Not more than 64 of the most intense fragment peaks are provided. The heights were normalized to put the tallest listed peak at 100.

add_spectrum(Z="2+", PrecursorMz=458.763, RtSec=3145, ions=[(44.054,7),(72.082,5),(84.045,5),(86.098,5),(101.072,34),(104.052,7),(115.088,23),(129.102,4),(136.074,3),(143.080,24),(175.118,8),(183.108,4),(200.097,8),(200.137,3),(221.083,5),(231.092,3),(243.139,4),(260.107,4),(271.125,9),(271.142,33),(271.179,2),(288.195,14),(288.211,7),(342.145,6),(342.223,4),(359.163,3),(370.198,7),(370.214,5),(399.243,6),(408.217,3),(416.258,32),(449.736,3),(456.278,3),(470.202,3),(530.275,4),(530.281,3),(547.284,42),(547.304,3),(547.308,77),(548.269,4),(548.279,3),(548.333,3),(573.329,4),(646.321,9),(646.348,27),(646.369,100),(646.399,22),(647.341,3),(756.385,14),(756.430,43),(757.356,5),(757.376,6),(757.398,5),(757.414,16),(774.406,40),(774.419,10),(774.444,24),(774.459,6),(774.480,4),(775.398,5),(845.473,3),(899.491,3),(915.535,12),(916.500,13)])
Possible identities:
1. AAQVMQLR: 99%
Modifications: none
Intensity explained: 43%
Source protein: Elongation factor Ts (tsf, A5VJC6)
Peak labels: y5 at 646.369, imm Q at 101.072, b3 at 271.142, y3 at 416.258, b2 at 143.080, a2 at 115.088, y2 at 288.195, p at 916.500, y6 at 774.419, y1 at 175.118, imm M at 104.052, y3-NH3 at 399.243, imm Q-NH3 at 84.045, imm L/I at 86.098, y6-NH3 at 757.398, b4 at 370.214, imm V at 72.082, y4-NH3 at 530.275, a3 at 243.139, p-H2O(2+) at 449.736, y4 at 547.304, y7 at 845.473, y2-NH3 at 271.179

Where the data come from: Cells removed by repeated centrifugation and 0.45 µm filtration; vesicles pelleted by ultracentrifugation. Pellets lysed by pressure in n-propanol/ammonium bicarbonate; pressure-cycling trypsin digestion; C18 nano-LC 180 min gradient, TripleTOF 5600 data-dependent MS/MS. The sample: organism: Lactobacillus reuteri; strain: ATCC 23272; material: cell pellet; time: 60 h growth; medium: MRS broth, anaerobic. Digestion enzyme: trypsin. The data come from TripleTOF 5600.